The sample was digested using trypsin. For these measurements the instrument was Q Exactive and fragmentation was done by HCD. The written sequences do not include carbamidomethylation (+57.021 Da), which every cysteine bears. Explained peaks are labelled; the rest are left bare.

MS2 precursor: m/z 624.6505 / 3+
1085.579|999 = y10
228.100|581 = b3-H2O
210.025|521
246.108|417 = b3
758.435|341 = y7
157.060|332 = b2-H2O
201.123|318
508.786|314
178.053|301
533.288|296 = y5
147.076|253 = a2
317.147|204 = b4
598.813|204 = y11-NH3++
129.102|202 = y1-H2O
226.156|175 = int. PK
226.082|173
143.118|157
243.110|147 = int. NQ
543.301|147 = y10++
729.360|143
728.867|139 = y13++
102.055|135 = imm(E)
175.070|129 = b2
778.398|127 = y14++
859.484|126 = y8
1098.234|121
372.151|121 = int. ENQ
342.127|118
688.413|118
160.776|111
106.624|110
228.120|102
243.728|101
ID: SSAAVENQPETPKPTTSK (good)
Modified residues: none; Error: +1.3 ppm; Share of listed intensity explained: 65%; Bonds covered: 8 of 17; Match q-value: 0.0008; Cleavage: one end was not made by the enzyme; Order taken from the database: E6-Q8, P9-E10, P12-K13, P14-K18